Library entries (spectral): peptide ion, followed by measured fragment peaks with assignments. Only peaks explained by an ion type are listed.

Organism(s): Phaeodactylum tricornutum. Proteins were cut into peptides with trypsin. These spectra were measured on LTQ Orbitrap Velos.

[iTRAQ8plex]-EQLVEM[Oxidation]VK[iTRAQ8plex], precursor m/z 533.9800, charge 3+
102.055/5.3 imm. E,
229.119/5.6 int(VE),
259.075/8.2 int(EM[Oxidation]-H2O),
275.695/7.9 y2 2+,
277.086/15.1 int(EM[Oxidation]),
305.210/14.0 tag ion,
349.214/18.4 y3 2+,
376.153/9.5 int(VEM[Oxidation]),
404.730/8.4 y4-H2O 2+,
413.735/18.0 y4 2+,
434.253/8.0 b1,
451.315/100.0 y1,
463.270/6.7 y5 2+,
512.645/48.9 parent-CH4SO 3+,
550.385/45.4 y2,
562.311/50.4 b2,
675.395/91.9 b3,
697.419/32.6 y3,
762.466/8.9 y4-CH4SO,
774.464/55.6 b4,
808.452/13.0 y4-H2O,
826.462/55.9 y4,
903.505/29.2 b5,
925.532/9.3 y5,
1050.541/19.6 b6
Reliability: very high, 99%

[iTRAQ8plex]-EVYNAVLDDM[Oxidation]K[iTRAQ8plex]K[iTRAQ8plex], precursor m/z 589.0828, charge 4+
136.076/44.1 imm. Y,
278.113/12.0 int(YN),
305.209/11.2 tag ion,
434.253/27.3 b1,
442.308/9.0 y2 2+,
451.317/19.5 y1,
458.601/6.1 y6 3+,
515.826/9.7 y3 2+,
533.321/56.6 b2,
541.343/6.7 y4-CH4SO 2+,
573.340/17.4 y4 2+,
598.854/14.1 y5-CH4SO 2+,
630.854/50.9 y5 2+,
655.397/26.6 y6-CH4SO 2+,
687.396/100.0 y6 2+,
696.383/29.7 b3,
704.927/9.4 y7-CH4SO 2+,
736.930/39.8 y7 2+,
740.450/6.0 y8-CH4SO 2+,
772.450/16.8 y8 2+,
810.425/30.8 b4,
829.470/11.9 y9 2+,
881.463/49.3 b5,
980.529/13.6 b6
Reliability: very high, 99%

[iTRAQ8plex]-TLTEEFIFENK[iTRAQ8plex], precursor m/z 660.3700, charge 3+
102.055/8.3 imm. E,
261.159/5.1 int(FI),
277.118/14.6 int(EF),
305.211/9.3 tag ion,
421.238/22.9 y4 2+,
451.315/36.2 y1,
477.781/7.4 y5 2+,
519.341/5.3 b2,
548.331/5.4 y2-NH3,
565.359/58.0 y2,
654.698/6.4 parent-NH3 3+,
677.374/4.9 y3-NH3,
694.401/50.1 y3,
749.427/13.3 b4,
823.448/7.6 y4-H2O,
824.439/12.1 y4-NH3,
841.468/82.7 y4,
878.474/71.7 b5,
954.556/11.7 y5,
1025.543/100.0 b6,
1101.617/5.3 y6,
1138.629/67.9 b7,
1285.685/9.6 b8
Reliability: very high, 99%

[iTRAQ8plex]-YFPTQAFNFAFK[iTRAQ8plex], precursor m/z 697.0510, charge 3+
101.071/9.8 imm. Q,
191.118/10.7 int(AF-CO),
219.113/7.9 int(AF),
234.124/8.7 int(FN-CO),
262.119/19.0 int(FN),
305.211/12.4 tag ion,
309.156/9.9 int(PTQ-H2O),
327.167/9.3 int(PTQ),
333.155/6.9 int(AFN),
440.280/6.0 a1,
451.315/55.2 y1,
468.274/50.8 b1,
587.347/15.1 a2,
598.385/75.2 y2,
615.342/100.0 b2,
669.422/50.6 y3,
795.433/9.8 b4-H2O,
813.443/14.2 b4,
816.488/18.8 y4,
913.507/7.0 y5-NH3,
930.532/17.1 y5,
941.502/28.3 b5,
1012.537/49.8 b6,
1159.612/10.4 b7,
1273.651/14.4 b8
Reliability: very high, 99%